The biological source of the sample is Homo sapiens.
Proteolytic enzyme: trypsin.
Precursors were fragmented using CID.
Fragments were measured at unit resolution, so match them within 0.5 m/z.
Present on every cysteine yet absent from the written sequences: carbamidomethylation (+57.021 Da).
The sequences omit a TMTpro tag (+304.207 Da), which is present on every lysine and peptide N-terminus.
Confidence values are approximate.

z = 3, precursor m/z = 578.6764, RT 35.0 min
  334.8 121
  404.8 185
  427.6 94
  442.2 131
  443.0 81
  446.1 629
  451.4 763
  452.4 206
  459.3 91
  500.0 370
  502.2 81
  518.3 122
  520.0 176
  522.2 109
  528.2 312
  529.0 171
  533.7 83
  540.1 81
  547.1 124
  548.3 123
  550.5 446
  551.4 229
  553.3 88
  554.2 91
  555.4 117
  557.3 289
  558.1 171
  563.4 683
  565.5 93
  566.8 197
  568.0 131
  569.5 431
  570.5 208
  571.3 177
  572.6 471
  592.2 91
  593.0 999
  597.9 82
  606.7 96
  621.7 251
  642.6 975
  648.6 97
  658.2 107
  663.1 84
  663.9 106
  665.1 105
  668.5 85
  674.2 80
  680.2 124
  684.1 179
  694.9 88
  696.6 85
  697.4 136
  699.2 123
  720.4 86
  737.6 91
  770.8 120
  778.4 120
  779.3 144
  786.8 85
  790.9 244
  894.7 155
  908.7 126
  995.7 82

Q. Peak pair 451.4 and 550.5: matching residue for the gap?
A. The gap amounts to 99.1; the matching residue is valine (V) at residue mass 99.1.

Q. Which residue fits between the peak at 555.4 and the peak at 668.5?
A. The difference is 113.1, which corresponds to leucine or isoleucine (L/I), residue mass 113.1.

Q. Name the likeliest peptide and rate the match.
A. HLLSAGDGEVK
Assignment confidence: 0.99

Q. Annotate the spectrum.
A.
593.0 b9^2+
642.6 b10^2+
451.4 y1
572.6 prec-18^3+
550.5 y2
500.0 b7^2+
528.2 b8^2+
452.4 y1 isotope
442.2 b1 or b6^2+
334.8 b3^2+
555.4 b2
668.5 b3

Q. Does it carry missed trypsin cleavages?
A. None.

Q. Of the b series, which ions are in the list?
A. b2, b3, b7, b8, b9 and b10.

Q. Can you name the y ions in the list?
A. y1 and y2.

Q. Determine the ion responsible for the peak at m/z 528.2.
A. The signal at m/z 528.2 corresponds to b8^2+, namely the first 8 residues (HLLSAGDG), charge 2+.